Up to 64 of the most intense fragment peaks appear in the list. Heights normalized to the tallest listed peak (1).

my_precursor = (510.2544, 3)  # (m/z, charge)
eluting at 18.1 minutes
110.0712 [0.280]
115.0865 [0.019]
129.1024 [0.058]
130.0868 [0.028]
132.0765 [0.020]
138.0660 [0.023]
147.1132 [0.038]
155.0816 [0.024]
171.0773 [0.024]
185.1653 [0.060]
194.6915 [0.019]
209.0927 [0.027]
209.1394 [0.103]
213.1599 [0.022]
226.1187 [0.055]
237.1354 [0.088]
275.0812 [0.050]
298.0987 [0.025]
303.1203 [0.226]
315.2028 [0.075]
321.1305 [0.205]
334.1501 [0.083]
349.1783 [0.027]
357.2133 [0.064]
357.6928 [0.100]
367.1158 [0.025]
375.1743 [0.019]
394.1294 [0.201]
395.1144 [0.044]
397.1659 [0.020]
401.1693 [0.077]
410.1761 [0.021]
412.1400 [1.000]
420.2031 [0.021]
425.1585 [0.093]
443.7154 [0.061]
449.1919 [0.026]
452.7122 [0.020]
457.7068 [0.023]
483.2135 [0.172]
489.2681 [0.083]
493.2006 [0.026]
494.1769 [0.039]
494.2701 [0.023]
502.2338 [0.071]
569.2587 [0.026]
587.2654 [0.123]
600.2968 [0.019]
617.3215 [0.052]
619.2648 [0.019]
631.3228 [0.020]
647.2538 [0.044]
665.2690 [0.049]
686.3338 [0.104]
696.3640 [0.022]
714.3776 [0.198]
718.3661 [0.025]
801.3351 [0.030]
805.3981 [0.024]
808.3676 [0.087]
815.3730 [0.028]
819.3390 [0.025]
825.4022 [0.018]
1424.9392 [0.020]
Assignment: KEEEAVEPQSSPAK (confidence 99%)
Modifications: none | Chemical formula: C64H105N17O26 | Mass error: -0.2 ppm | Explained intensity: 21% | Cleavages seen: 7 of 13 | Protein: Gastric inhibitory polypeptide (GIP, P09681) | Measured neutral mass: 1527.741 Da
Peak identities: 129.1024 [y1-H2O], 130.0868 [y1-NH3], 147.1132 [y1], 315.2028 [y3], 349.1783 [y7-NH3²⁺], 357.6928 [y7²⁺], 489.2681 [y5], 569.2587 [b5-H2O], 587.2654 [b5], 600.2968 [y6-NH3], 617.3215 [y6], 686.3338 [b6], 696.3640 [y7-H2O], 714.3776 [y7], 815.3730 [b7], 825.4022 [y8-H2O]

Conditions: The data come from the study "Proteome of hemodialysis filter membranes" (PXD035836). Sample source (organism): Homo sapiens. Experimental condition: material: hemodialysis membrane eluate; clinical group: end stage renal disease; treatment: hemodialysis; extract: chaotropic buffer elution; time: day 9; method: Orbitrap Exploris 480 with FAIMS. Digestion enzyme: trypsin. The method of fragmentation was HCD.